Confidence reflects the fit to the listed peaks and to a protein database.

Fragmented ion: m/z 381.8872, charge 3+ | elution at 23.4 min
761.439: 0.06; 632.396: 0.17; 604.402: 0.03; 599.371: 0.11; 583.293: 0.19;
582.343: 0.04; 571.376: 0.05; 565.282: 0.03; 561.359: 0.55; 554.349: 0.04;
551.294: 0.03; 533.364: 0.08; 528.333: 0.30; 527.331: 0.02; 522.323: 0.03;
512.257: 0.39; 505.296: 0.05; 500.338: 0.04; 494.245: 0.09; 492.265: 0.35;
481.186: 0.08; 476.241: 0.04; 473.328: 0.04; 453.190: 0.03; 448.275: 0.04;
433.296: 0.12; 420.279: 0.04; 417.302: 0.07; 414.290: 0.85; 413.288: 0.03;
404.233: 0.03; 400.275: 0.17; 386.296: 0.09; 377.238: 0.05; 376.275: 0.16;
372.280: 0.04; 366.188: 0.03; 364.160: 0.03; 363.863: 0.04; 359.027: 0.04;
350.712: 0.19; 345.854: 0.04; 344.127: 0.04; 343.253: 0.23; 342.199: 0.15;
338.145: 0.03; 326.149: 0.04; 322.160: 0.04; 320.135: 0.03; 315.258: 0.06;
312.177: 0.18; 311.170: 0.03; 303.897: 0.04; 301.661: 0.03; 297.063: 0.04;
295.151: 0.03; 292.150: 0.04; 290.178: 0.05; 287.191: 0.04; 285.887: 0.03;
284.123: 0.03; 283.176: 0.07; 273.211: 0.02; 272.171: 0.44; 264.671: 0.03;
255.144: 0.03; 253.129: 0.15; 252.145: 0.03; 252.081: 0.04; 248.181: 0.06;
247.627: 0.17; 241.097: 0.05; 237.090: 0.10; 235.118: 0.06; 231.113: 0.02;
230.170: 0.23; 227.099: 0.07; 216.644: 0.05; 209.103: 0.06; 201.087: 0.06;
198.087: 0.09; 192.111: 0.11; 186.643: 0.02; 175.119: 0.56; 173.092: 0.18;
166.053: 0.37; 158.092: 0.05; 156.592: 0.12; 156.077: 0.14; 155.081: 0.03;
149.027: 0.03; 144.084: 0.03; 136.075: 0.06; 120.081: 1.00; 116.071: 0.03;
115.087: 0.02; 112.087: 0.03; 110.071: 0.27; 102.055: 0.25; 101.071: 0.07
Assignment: (+229.16)-LAFAEAHR
Confidence: secure, 99%
Modifications: a TMT 6/10/11-plex tag on the N-terminus
Formula: C49[13C]4H83N14[15N]O13
Theoretical neutral mass: 1142.6399 Da
Precursor error: -0.1 ppm
Intensity explained: 55%
Bonds covered: 7 of 7
Observed mass: 1142.640 Da
Fragment ions: [(102.055, "immonium E"), (110.071, "immonium H"), (112.087, "immonium R-17"), (120.081, "immonium F"), (156.592, "y2^2+"), (158.092, "y1-17"), (173.092, "AE-28 internal"), (175.119, "y1"), (192.111, "y3^2+"), (201.087, "AE internal"), (209.103, "AH internal"), (230.170, "intact tag"), (247.627, "y4-18^2+"), (292.150, "y5^2+"), (295.151, "y2-17"), (312.177, "y2"), (315.258, "a1"), (320.135, "EAH-18 internal"), (338.145, "EAH internal"), (343.253, "b1"), (366.188, "y3-17"), (386.296, "a2"), (414.290, "b2"), (494.245, "y4-18"), (512.257, "y4"), (533.364, "a3"), (561.359, "b3"), (565.282, "y5-18"), (583.293, "y5"), (604.402, "a4"), (632.396, "b4"), (761.439, "b5")]

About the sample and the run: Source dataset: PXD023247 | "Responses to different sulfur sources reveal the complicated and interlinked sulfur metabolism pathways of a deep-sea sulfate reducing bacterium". Organism(s): Oceanidesulfovibrio marinus. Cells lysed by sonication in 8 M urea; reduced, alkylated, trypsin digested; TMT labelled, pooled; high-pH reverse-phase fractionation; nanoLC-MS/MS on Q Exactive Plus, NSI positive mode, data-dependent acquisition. The protein sample was treated with trypsin for digestion. Instrument: Q Exactive Plus; fragmentation: HCD.